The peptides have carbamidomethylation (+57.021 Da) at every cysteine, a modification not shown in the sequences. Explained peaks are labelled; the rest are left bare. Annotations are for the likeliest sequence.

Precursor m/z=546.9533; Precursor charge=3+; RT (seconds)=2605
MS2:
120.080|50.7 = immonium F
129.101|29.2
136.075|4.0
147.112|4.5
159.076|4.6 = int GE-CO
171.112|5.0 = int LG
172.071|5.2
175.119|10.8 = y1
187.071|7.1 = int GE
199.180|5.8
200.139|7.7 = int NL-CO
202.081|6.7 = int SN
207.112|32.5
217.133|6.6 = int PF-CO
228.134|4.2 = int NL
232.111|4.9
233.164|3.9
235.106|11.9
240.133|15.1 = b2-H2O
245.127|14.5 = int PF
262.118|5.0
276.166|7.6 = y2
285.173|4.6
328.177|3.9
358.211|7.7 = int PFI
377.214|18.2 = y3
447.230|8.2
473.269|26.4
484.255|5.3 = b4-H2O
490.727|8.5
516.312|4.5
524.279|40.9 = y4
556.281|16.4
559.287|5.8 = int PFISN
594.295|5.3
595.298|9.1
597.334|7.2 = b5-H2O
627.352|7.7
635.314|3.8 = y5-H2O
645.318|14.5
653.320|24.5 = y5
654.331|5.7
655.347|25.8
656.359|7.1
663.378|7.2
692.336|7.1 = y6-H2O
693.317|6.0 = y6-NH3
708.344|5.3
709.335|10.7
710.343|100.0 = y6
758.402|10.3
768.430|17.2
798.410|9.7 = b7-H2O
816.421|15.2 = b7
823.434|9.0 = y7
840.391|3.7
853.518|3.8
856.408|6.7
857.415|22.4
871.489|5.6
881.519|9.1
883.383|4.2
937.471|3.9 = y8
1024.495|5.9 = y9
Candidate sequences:
#1 EKPFISNLGEFTTR - very strong
Modifications: none | Elemental formula: C74H115N19O23 | Theoretical neutral mass: 1637.8413 Da | Matched intensity: 53% | Bonds covered: 9 of 13 | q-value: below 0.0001 | Protein's organism: Caenorhabditis elegans | Neutral mass: 1637.838 Da | Order not shown by the fragments: E1-I5

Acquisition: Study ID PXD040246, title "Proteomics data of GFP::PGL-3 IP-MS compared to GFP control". Material from Caenorhabditis elegans was analysed. Conditions of this sample: material: embryos; treatment: heat stress (26 °C); extract: GFP-Trap immunoprecipitation. Protease for the digest: trypsin. Spectra from Orbitrap Exploris 480, fragmentation method HCD.